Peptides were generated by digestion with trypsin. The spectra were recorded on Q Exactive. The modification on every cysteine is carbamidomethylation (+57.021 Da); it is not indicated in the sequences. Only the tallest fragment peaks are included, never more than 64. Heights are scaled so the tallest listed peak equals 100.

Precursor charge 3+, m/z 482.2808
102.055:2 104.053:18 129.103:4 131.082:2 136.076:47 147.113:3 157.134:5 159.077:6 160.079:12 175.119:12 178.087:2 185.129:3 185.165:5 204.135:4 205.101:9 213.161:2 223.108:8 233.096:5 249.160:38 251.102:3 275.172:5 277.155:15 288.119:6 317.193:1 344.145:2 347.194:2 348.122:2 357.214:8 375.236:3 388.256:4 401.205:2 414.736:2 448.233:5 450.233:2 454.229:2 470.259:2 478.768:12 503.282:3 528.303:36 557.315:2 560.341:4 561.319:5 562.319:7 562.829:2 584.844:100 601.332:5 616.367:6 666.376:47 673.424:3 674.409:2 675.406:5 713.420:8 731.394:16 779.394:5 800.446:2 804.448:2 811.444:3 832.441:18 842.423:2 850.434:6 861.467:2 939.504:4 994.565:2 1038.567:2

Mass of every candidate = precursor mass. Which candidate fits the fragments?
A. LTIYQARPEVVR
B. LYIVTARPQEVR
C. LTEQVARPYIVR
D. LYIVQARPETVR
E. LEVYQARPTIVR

D
Compare the matched b and y ions: 2 for A, 6 for B, 2 for C, 9 for D and 2 for E.

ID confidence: 0.99
Fragment ions:
- 102.055: Imm-E
- 136.076: Imm-Y
- 175.119: y1
- 185.165: IV-CO internal
- 213.161: IV internal
- 249.160: a2
- 277.155: b2
- 375.236: y3
- 414.736: y7²⁺
- 470.259: y8-NH3²⁺
- 478.768: y8²⁺
- 528.303: y9²⁺
- 584.844: y10²⁺
- 601.332: y5
- 666.376: y11²⁺
- 811.444: y7-NH3
- 939.504: y8-NH3
- 1038.567: y9-NH3
Another precursor seems to contribute: MTDLDLAGK, 2+, precursor 482.25. Ions: y1 147.113, y2 204.135, b2 233.096, y3 275.172, b3 348.122, y4 388.256, y5 503.282, y6 616.367, y7 731.394, y8 832.441